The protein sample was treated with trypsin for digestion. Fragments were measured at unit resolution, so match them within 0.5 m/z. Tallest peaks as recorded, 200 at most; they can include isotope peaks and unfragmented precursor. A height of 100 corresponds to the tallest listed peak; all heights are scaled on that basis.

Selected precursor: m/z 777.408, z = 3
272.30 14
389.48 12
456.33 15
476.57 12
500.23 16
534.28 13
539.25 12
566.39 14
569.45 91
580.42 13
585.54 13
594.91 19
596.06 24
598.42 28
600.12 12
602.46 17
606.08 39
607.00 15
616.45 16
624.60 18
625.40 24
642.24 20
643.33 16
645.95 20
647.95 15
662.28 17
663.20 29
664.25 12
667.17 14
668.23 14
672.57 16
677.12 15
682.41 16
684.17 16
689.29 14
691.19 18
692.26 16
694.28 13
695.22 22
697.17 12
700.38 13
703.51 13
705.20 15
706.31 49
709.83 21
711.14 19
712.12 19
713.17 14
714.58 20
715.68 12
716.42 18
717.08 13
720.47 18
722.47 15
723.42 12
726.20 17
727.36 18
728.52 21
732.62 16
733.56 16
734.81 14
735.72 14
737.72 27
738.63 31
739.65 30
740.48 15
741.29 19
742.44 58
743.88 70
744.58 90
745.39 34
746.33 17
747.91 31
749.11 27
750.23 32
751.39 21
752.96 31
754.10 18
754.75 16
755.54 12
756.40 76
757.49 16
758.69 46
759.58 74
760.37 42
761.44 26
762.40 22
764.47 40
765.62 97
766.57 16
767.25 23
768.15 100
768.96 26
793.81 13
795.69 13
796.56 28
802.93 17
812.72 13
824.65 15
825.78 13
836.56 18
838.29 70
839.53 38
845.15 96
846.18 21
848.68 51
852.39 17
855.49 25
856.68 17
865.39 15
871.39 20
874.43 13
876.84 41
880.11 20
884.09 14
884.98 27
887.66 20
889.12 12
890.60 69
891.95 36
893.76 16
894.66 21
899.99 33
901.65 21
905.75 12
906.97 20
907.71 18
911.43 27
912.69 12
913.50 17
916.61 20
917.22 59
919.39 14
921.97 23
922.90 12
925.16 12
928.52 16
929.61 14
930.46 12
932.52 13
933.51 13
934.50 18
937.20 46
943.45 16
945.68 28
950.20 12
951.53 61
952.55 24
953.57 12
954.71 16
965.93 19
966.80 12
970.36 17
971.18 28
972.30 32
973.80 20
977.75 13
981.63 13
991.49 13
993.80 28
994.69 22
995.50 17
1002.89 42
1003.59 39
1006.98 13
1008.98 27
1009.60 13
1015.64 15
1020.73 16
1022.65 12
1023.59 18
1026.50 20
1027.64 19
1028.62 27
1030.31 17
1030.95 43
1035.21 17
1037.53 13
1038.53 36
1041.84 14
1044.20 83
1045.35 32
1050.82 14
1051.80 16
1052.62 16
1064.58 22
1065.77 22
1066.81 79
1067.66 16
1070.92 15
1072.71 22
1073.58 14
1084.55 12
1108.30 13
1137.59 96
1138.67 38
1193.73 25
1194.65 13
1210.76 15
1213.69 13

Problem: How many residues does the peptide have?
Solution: 22 residues long.

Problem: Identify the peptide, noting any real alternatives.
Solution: TPGSGEIPVILEPEDPTPKEPK
Match confidence: secure, 99%

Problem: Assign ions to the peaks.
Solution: 768.15 [b15++] | 845.15 [y15++] | 1137.59 [y10] | 569.45 [y10++] | 1044.20 [b20++] | 1066.81 [y20++] | 743.88 [y21+++] | 838.29 [b9] | 951.53 [b10] | 1138.67 [y10 isotope] | 1038.53 [y19++] | 598.42 [y5] | 796.56 [y7 or y14++] | 911.43 [y8] | 1193.73 [b12] | 952.55 [b10 isotope] | 1064.58 [b11] | 901.65 [y16++] | 642.24 [b7] | 1194.65 [b12 isotope]

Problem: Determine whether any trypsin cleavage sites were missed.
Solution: The missed-cleavage count is 1, with no cut after K19.

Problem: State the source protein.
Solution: Pyruvate kinase (A0A8W8NSF6), residues 133 to 154; it is shared, with other genes numbering 1.